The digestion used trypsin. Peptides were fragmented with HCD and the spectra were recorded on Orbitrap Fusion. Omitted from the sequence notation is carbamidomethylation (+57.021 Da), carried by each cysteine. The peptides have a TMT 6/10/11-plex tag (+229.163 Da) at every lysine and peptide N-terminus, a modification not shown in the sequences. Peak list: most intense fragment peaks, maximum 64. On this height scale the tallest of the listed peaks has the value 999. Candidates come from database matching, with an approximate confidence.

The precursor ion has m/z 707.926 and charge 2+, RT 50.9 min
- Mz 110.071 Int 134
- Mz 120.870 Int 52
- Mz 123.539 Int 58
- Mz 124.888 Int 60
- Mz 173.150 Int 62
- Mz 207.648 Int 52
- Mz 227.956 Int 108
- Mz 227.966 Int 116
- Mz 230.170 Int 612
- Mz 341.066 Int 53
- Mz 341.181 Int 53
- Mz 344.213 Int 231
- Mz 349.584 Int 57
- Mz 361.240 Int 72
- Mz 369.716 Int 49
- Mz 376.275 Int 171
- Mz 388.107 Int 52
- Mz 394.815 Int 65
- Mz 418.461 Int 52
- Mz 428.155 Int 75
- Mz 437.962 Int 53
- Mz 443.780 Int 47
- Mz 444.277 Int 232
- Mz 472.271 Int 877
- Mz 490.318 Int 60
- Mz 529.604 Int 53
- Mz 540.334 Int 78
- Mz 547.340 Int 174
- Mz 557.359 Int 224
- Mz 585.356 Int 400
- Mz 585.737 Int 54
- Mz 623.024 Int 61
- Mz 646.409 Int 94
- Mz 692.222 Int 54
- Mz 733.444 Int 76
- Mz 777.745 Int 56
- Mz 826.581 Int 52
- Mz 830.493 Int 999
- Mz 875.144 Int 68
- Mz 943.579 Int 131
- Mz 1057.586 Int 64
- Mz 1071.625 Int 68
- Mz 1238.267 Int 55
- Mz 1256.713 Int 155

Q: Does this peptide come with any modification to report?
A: Nope.

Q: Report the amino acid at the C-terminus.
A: Lysine, symbol K.

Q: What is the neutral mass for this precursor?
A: 1413.837 Da; that is (m/z − 1.00728) times 2.

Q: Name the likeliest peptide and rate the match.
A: NQIPSVGNK 0.99

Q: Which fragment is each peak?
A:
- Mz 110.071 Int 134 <?>
- Mz 120.870 Int 52 <?>
- Mz 123.539 Int 58 <?>
- Mz 124.888 Int 60 <?>
- Mz 173.150 Int 62 <?>
- Mz 207.648 Int 52 <?>
- Mz 227.956 Int 108 <?>
- Mz 227.966 Int 116 <?>
- Mz 230.170 Int 612 <whole tag>
- Mz 341.066 Int 53 <?>
- Mz 341.181 Int 53 <int. PSVG>
- Mz 344.213 Int 231 <b1>
- Mz 349.584 Int 57 <?>
- Mz 361.240 Int 72 <?>
- Mz 369.716 Int 49 <?>
- Mz 376.275 Int 171 <y1>
- Mz 388.107 Int 52 <?>
- Mz 394.815 Int 65 <?>
- Mz 418.461 Int 52 <?>
- Mz 428.155 Int 75 <?>
- Mz 437.962 Int 53 <?>
- Mz 443.780 Int 47 <?>
- Mz 444.277 Int 232 <a2>
- Mz 472.271 Int 877 <b2>
- Mz 490.318 Int 60 <y2>
- Mz 529.604 Int 53 <?>
- Mz 540.334 Int 78 <?>
- Mz 547.340 Int 174 <y3>
- Mz 557.359 Int 224 <a3>
- Mz 585.356 Int 400 <b3>
- Mz 585.737 Int 54 <?>
- Mz 623.024 Int 61 <?>
- Mz 646.409 Int 94 <y4>
- Mz 692.222 Int 54 <?>
- Mz 733.444 Int 76 <y5>
- Mz 777.745 Int 56 <?>
- Mz 826.581 Int 52 <?>
- Mz 830.493 Int 999 <y6>
- Mz 875.144 Int 68 <?>
- Mz 943.579 Int 131 <y7>
- Mz 1057.586 Int 64 <?>
- Mz 1071.625 Int 68 <?>
- Mz 1238.267 Int 55 <?>
- Mz 1256.713 Int 155 <?>

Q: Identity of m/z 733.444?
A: Ion y5 is the peak at m/z 733.444: the last 5 residues (SVGNK), charge 1+.

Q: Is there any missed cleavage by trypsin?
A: None were missed.

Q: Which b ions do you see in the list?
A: b1, b2 and b3.

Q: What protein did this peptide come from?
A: Rac GTPase-activating protein 1 (tum, Q9N9Z9), residues 184 to 192.